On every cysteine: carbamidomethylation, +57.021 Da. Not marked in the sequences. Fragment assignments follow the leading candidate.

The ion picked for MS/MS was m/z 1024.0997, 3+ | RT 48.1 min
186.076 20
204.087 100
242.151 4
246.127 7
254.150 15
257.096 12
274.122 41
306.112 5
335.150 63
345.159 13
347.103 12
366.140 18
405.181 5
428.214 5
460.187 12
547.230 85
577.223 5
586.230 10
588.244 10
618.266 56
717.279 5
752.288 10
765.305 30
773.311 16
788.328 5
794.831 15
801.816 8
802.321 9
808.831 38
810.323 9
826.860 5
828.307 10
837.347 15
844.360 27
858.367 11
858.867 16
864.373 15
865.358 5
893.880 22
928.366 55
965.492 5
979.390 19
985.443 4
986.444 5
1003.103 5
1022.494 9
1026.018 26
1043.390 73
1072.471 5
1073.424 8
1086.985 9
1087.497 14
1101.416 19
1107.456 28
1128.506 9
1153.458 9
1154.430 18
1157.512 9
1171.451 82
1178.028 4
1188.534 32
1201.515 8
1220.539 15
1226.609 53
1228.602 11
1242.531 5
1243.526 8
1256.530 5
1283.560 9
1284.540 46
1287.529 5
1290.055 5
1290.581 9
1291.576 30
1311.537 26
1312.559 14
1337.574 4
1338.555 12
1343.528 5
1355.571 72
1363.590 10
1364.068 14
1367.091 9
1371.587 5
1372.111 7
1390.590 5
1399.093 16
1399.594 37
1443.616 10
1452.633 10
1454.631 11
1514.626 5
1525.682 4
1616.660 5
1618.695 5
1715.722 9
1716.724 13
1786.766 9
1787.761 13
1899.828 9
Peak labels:
| m/z | ion |
|---|---|
| 547.23 | y4 |
| 1171.45 | y9 |
| 1043.39 | y8 |
| 1355.57 | y11 |
| 335.15 | y2 |
| 618.27 | y5 |
| 928.37 | y7 |
| 1284.54 | y10 |
| 274.12 | b2 |
| 808.83 | b14²⁺ |
| 1399.59 | y24²⁺ M+1 |
| 765.31 | y6 |
| 1291.58 | y11-CH4SO |
| 1107.46 | y9-CH4SO |
| 1311.54 | b11 |
| 893.88 | b16²⁺ |
| 1101.42 | b9 |
| 979.39 | y8-CH4SO |
| 1154.43 | y9-NH3 |
| 773.31 | b13²⁺ |
| 858.87 | b15²⁺ M+1 |
| 1399.09 | y24²⁺ |
| 1220.54 | y10-CH4SO |
| 864.37 | y7-CH4SO |
| 1787.76 | b16 M+1 |
| 1716.72 | b15 M+1 |
| 345.16 | b3 |
| 460.19 | b4 |
| 347.10 | CAD internal |
| 1338.56 | y11-NH3 |
| 1454.63 | y12 |
| 858.37 | b15²⁺ |
| 1363.59 | y23²⁺ |
| 588.24 | b5 |
| 586.23 | y9²⁺ |
| 1786.77 | b16 |
| 1153.46 | y9-H2O |
| 1715.72 | b15 |
| 1367.09 | y24-CH4SO²⁺ |
| 1899.83 | b17 |
| 1283.56 | a11 |
| 246.13 | a2 |
| 405.18 | SM(ox)AV internal |
| 577.22 | y9-H2O²⁺ |
| 717.28 | b6 |
| 306.11 | SM(ox)A internal |
| 428.21 | ALQD internal |
| 1390.59 | y24-NH3²⁺ |
| 1616.66 | b14 |
| 985.44 | y17²⁺ |
| 1525.68 | y13 |
| 242.15 | LQ internal |
| 1337.57 | y11-H2O |
What it could be:
#1 LCADQECSHPISM(ox)AVALQDYM(ox)APDCR (99%)
Formula: C124H196N36O45S5; Precursor mass error: +0.5 ppm; Explained intensity: 66%; Backbone bonds with an ion: 18 of 25; Protein match: Melanoma-derived growth regulatory protein (MIA, Q16674)

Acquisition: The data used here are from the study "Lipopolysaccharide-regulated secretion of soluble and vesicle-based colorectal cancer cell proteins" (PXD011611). Source organism: Homo sapiens. The sample: health: colorectal cancer. The peptides result from digestion with trypsin. Spectra were acquired by HCD fragmentation; the instrument was Q Exactive.